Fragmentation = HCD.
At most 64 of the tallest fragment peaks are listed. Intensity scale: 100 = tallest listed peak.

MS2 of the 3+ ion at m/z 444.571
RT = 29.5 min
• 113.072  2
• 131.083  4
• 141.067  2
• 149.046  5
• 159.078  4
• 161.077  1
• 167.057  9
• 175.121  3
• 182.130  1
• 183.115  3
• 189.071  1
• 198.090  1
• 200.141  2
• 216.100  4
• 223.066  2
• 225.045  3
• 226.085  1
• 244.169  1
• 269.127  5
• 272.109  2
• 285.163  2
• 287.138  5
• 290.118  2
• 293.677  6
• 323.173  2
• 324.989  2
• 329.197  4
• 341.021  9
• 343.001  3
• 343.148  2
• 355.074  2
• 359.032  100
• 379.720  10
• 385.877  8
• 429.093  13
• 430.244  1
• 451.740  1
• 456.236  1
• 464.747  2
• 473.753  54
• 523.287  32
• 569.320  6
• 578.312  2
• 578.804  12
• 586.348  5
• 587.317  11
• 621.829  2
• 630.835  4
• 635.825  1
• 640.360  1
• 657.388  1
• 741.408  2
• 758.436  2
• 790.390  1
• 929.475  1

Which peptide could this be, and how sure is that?
- ASQVGMTAPGTRR [0.99]

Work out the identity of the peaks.
131.083 a(2) | 141.067 b(2)-H2O | 159.078 b(2) | 161.077 int. GM-CO | 175.121 y(1) | 189.071 int. GM | 198.090 int. SQ-H2O | 216.100 int. SQ | 269.127 b(3)-H2O | 272.109 int. GMT-H2O | 285.163 y(5)-NH3^2 | 287.138 b(3) | 290.118 int. GMT | 293.677 y(5)^2 | 329.197 y(6)^2 | 379.720 y(7)^2 | 464.747 y(9)-H2O^2 | 473.753 y(9)^2 | 523.287 y(10)^2 | 569.320 y(5)-NH3 | 578.312 y(11)-H2O^2 | 578.804 y(11)-NH3^2 | 586.348 y(5) | 587.317 y(11)^2 | 621.829 y(12)-H2O^2 | 630.835 y(12)^2 | 640.360 y(6)-NH3 | 657.388 y(6) | 741.408 y(7)-NH3 | 758.436 y(7) | 929.475 y(9)-NH3